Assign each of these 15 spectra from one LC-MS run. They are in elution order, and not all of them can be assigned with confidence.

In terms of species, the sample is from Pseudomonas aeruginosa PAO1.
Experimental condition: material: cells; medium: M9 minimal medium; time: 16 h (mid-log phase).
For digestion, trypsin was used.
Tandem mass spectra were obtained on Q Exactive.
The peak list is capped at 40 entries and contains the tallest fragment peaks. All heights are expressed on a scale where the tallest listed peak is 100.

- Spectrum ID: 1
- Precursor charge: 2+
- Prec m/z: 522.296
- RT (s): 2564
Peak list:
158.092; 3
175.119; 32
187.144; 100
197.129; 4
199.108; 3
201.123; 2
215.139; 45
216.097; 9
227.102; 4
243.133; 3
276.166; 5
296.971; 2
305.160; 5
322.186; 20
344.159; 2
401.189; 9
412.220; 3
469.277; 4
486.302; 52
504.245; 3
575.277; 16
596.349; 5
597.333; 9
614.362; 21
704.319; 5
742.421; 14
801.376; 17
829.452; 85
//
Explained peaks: 175.119 = y1 | 276.166 = y2 | 486.302 = y4 | 614.362 = y5 | 742.421 = y6 | 829.452 = y7 | 215.139 = b2 | 158.092 = y1-NH3 | 469.277 = y4-NH3 | 596.349 = y5-H2O | 597.333 = y5-NH3 | 197.129 = b2-H2O | 412.220 = b4-H2O | 187.144 = a2 | 201.123 = internal-LS | 216.097 = internal-SQ
Plausible peptides:
  TLSQQPLTR	almost certain
Formula: C44H78N14O15
Residues whose order the peaks leave open: T1-L2, P6-L7
Probably co-isolated: ELPEAEAER [z=2] - 243.133 = b2 | 504.245 = y4 | 575.277 = y5 | 704.319 = y6 | 801.376 = y7

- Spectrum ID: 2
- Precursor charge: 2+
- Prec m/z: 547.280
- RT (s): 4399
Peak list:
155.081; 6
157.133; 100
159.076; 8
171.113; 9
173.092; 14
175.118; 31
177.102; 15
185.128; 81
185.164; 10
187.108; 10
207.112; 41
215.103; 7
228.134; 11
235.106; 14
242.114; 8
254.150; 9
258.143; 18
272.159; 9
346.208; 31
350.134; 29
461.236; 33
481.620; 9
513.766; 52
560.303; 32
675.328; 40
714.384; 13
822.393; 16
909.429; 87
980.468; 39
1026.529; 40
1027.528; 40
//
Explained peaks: 346.208 = y3 | 461.236 = y4 | 560.303 = y5 | 675.328 = y6 | 822.393 = y7 | 909.429 = y8 | 980.468 = y9 | 185.128 = b2 | 272.159 = b3 | 258.143 = y2-NH3 | 254.150 = b3-H2O | 157.133 = a2 | 159.076 = internal-AS | 187.108 = internal-DV-CO | 207.112 = internal-SF-CO | 215.103 = internal-DV | 235.106 = internal-SF | 350.134 = internal-SFD
Plausible peptides:
  IASFDVDAQK	almost certain
Formula: C48H76N12O17
Residues whose order the peaks leave open: A8-K10

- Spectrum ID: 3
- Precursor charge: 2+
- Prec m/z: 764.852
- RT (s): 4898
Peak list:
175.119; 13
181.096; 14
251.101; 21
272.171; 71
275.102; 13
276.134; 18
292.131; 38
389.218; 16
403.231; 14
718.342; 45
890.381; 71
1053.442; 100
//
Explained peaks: 175.119 = y1 | 403.231 = y3 | 718.342 = y6 | 890.381 = y8 | 1053.442 = y9 | 292.131 = internal-YQ
Plausible peptides:
  LAYQYGDEADVER	highly likely
Formula: C66H97N17O25
Residues whose order the peaks leave open: L1-Q4, G6-D7, E8-D10, V11-E12

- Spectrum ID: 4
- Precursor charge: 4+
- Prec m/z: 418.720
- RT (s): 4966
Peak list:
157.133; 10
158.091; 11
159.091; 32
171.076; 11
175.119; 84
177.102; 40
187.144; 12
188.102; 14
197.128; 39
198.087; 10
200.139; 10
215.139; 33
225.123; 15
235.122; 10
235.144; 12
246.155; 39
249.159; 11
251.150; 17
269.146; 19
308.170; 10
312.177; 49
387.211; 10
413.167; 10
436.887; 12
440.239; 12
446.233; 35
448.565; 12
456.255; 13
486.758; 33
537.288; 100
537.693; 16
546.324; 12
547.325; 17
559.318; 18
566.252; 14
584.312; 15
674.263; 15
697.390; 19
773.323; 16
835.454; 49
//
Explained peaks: 175.119 = y1 | 312.177 = y2 | 440.239 = y3 | 537.288 = y4 | 269.146 = y4^2+ | 835.454 = y7 | 486.758 = y8^2+ | 448.565 = y11^3+ | 158.091 = y1-NH3 | 198.087 = b2-H2O | 188.102 = a2 | 187.144 = internal-TL-CO | 197.128 = internal-TL-H2O | 215.139 = internal-TL | 251.150 = internal-LH | 308.170 = internal-LHG
Plausible peptides:
  NTLEELHGLQPQHR	almost certain
Formula: C71H114N24O23
Residues whose order the peaks leave open: N1-L3, E4-L6, G8-Q10

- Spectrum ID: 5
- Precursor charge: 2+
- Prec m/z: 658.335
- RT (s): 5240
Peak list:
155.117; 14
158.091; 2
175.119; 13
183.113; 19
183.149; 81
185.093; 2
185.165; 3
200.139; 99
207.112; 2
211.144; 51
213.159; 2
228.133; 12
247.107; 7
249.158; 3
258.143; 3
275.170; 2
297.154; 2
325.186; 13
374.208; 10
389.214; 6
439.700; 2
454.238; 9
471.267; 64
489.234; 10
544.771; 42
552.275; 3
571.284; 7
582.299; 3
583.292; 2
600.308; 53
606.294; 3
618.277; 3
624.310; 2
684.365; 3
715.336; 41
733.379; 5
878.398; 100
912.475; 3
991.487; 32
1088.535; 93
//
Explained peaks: 175.119 = y1 | 471.267 = y4 | 600.308 = y5 | 715.336 = y6 | 878.398 = y7 | 439.700 = y7^2+ | 991.487 = y8 | 1088.535 = y9 | 544.771 = y9^2+ | 228.133 = b2 | 325.186 = b3 | 158.091 = y1-NH3 | 454.238 = y4-NH3 | 582.299 = y5-H2O | 200.139 = a2 | 183.149 = internal-LP-CO | 211.144 = internal-LP | 297.154 = internal-PAQ | 374.208 = internal-PLY | 489.234 = internal-PLYD | 618.277 = internal-PLYDE
Plausible peptides:
  NLPLYDEPAQR	almost certain
Formula: C58H90N16O19
Residues whose order the peaks leave open: N1-L2, P8-Q10

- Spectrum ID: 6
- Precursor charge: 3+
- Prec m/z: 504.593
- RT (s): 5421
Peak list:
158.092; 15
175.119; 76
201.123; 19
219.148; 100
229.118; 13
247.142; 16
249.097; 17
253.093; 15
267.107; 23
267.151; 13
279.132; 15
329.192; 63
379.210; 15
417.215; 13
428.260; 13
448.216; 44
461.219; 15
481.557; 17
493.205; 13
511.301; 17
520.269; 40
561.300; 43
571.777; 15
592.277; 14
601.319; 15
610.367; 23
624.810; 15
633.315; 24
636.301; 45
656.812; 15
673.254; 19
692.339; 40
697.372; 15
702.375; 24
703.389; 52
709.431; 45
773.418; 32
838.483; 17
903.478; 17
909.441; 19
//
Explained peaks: 175.119 = y1 | 329.192 = y3 | 428.260 = y4 | 520.269 = y9^2+ | 633.315 = y11^2+ | 247.142 = b2 | 158.092 = y1-NH3 | 511.301 = y5-CH4SO | 610.367 = y6-CH4SO | 709.431 = y7-CH4SO | 601.319 = y11-CH4SO^2+ | 219.148 = a2 | 493.205 = internal-PEHE
Plausible peptides:
  VFPEHEVVM[Oxidation]VPGR	highly likely
Formula: C68H106N18O19S
Residues whose order the peaks leave open: V1-F2, P3-E4, H5-M9, P11-G12
Probably co-isolated: DHGESFM[Oxidation]MLESGR [z=3] - 253.093 = b2 | 448.216 = y4 | 561.300 = y5 | 673.254 = b6 | 692.339 = y6

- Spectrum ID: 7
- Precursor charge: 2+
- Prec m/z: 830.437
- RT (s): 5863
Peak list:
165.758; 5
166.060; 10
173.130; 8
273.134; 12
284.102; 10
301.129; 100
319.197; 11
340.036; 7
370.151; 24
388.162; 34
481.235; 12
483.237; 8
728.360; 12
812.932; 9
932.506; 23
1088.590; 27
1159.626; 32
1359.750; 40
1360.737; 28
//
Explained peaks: 319.197 = y3 | 932.506 = y9 | 1088.590 = y11 | 1159.626 = y12 | 1359.750 = y14 | 301.129 = b2 | 388.162 = b3 | 728.360 = b7 | 370.151 = b3-H2O | 483.237 = b4-H2O | 273.134 = a2
Plausible peptides:
  YHSIAGVGSVEQITAK	highly likely
Formula: C73H118N20O24
Residues whose order the peaks leave open: Y1-H2, G6-V7, G8-I13, T14-K16

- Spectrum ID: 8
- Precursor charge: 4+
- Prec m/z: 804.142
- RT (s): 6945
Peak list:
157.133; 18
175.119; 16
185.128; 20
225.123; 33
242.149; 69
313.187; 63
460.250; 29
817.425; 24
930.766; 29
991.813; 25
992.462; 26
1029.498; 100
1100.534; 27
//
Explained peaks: 460.250 = y4 | 817.425 = y7 | 1029.498 = y9 | 1100.534 = y10 | 242.149 = b2 | 313.187 = b3 | 225.123 = b2-NH3 | 992.462 = b18-NH3^2+ | 157.133 = internal-AI-CO | 185.128 = internal-AI
Plausible peptides:
  LQAIVDSAEKDGVHFDQM[Oxidation]IAPDNKDGQQK	about even

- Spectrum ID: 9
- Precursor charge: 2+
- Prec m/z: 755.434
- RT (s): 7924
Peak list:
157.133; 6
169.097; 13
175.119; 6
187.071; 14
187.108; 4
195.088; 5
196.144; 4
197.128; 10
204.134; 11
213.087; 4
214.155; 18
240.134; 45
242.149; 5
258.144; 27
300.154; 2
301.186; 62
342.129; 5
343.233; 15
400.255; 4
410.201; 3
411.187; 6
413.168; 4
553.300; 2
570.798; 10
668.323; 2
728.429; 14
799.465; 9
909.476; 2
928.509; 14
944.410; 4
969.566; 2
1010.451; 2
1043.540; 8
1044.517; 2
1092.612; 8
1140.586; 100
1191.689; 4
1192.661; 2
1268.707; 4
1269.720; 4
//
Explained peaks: 204.134 = y2 | 301.186 = y3 | 400.255 = y4 | 969.566 = y10 | 1268.707 = y13 | 242.149 = b2 | 187.108 = y2-NH3 | 410.201 = b4-H2O | 411.187 = b4-NH3 | 1092.612 = b11-H2O | 1192.661 = b12-NH3 | 214.155 = a2 | 300.154 = internal-IGE | 1269.720 = y13 13C
Plausible peptides:
  QIGEINTGILAVPGK	highly likely
Formula: C67H116N18O21
Residues whose order the peaks leave open: Q1-I2, G3-I5, N6-A11, G14-K15
Probably co-isolated: VSAIPDEAPTELLR [z=2] - 175.119 = y1 | 258.144 = b3 | 728.429 = y6 | 799.465 = y7 | 928.509 = y8 | 1043.540 = y9 | 1140.586 = y10

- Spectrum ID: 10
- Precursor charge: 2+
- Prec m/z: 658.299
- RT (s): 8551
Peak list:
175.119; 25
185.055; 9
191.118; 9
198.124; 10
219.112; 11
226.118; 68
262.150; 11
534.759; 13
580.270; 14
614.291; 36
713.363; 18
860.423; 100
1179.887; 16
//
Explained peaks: 175.119 = y1 | 614.291 = y4 | 713.363 = y5 | 860.423 = y6 | 534.759 = y8-NH3^2+ | 198.124 = internal-PQ-CO | 226.118 = internal-PQ
Plausible peptides:
  DDPQFVEYFR	highly likely
Formula: C61H82N14O19
Residues whose order the peaks leave open: D1-Q4, E7-F9

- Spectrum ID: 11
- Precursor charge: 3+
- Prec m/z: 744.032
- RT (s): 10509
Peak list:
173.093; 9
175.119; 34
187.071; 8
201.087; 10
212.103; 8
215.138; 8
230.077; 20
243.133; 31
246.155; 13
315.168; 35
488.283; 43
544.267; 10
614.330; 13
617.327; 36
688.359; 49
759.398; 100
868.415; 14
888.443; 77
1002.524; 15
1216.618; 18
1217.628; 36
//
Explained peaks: 175.119 = y1 | 246.155 = y2 | 488.283 = y4 | 617.327 = y5 | 688.359 = y6 | 759.398 = y7 | 888.443 = y8 | 1216.618 = y11 | 230.077 = b3 | 173.093 = internal-TA | 201.087 = internal-EA | 215.138 = internal-IE-CO | 243.133 = internal-IE
Plausible peptides:
  GGDIEETALQTNLEAAEEIAR	highly likely
Formula: C92H152N26O38
Residues whose order the peaks leave open: G1-D3, I4-Q10, T11-L13, E18-I19

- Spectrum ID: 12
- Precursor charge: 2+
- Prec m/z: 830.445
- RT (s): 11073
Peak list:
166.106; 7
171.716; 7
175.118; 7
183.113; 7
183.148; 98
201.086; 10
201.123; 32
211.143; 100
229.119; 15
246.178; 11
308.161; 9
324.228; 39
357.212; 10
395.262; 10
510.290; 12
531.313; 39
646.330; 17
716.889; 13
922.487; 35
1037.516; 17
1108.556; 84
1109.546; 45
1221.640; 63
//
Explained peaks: 246.178 = y2 | 531.313 = y5 | 646.330 = y6 | 922.487 = y8 | 1037.516 = y9 | 1108.556 = y10 | 1221.640 = y11 | 229.119 = b2 | 357.212 = y3-H2O | 308.161 = b3-H2O | 201.123 = a2 | 183.148 = internal-PL-CO | 211.143 = internal-PL | 324.228 = internal-PLL | 510.290 = internal-PLLAD
Plausible peptides:
  EVPLLADYLDGVEVK	almost certain
Formula: C76H122N16O25
Residues whose order the peaks leave open: E1-V2, P3-L4, Y8-L9, G11-E13, V14-K15

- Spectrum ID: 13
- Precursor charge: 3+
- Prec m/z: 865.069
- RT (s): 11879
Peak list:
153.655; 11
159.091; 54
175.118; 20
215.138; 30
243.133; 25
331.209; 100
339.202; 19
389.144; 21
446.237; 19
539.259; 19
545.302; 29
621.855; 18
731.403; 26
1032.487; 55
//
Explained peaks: 175.118 = y1 | 331.209 = y3 | 446.237 = y4 | 545.302 = y5 | 731.403 = y7 | 1032.487 = y10 | 243.133 = b2 | 539.259 = b5-H2O | 215.138 = a2 | 159.091 = W immonium
Plausible peptides:
  ELAGWIC[Carbamidomethyl]DILENM[Oxidation]GDESVVDGVR	highly likely
Formula: C109H173N29O40S2
Residues whose order the peaks leave open: E1-L2, A3-M13, G14-E16, S17-V18, G21-V22

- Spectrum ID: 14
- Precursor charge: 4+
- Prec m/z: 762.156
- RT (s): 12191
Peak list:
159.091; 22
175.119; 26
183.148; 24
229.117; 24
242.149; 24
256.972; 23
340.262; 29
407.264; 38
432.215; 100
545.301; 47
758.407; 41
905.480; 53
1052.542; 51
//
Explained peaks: 175.119 = y1 | 432.215 = y4 | 545.301 = y5 | 758.407 = y7 | 905.480 = y8 | 1052.542 = y9 | 229.117 = internal-DL | 242.149 = internal-QI | 407.264 = internal-PPLV
Plausible peptides:
  ADLGFPPLVTPTSQIVGTQAFFNVLAGER	about even

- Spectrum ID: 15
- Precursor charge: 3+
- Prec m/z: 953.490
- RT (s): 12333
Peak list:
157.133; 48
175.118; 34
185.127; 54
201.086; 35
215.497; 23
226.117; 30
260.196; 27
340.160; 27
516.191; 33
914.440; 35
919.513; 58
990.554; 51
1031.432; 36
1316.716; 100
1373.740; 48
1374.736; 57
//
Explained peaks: 260.196 = y2 | 919.513 = y8 | 990.554 = y9 | 1316.716 = y12 | 1373.740 = y13 | 185.127 = b2 | 1031.432 = b10 | 157.133 = a2 | 201.086 = internal-AE | 226.117 = internal-PQ | 1374.736 = y13 13C
Plausible peptides:
  AIAEVADDDMILDIGPQTAAQFAELLK	highly likely
Formula: C126H204N30O43S
Residues whose order the peaks leave open: A1-I2, A3-M10, I11-I14, P16-T18, A20-L25, L26-K27